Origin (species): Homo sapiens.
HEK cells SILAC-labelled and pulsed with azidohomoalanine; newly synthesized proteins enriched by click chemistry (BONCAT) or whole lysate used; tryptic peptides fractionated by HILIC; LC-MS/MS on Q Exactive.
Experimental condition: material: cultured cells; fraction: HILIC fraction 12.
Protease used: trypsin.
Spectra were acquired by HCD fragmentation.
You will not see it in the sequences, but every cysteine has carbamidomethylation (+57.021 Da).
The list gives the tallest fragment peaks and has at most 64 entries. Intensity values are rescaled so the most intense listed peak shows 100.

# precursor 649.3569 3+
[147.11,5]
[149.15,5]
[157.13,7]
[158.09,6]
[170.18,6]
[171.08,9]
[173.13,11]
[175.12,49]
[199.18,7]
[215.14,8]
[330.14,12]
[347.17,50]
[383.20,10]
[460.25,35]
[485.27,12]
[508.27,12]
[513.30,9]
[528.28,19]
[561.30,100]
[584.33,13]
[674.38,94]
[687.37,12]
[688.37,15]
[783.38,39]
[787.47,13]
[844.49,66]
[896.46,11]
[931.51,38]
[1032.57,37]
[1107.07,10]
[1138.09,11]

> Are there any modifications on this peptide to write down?
Yes, it is modified: carbamylation on the N-terminus.

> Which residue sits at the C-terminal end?
It is arginine (R).

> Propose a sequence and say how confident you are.
1. [+43.0058]-AGKDLVSSLTSGLLTIGDR (high, 99%)

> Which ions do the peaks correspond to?
y1-NH3 158.09 | y1 175.12 | int(LT) 215.14 | y3-NH3 330.14 | y3 347.17 | y4 460.25 | b10^2 508.27 | b5 528.28 | y5 561.30 | y6 674.38 | y7 787.47 | y8 844.49 | y9 931.51 | y10 1032.57

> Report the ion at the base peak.
Ion: y5. m/z: 561.30. Corresponds to the last 5 residues (TIGDR), charge 1+.

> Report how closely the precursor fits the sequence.
Error in ppm: +0.4 (calculated m/z 649.3566).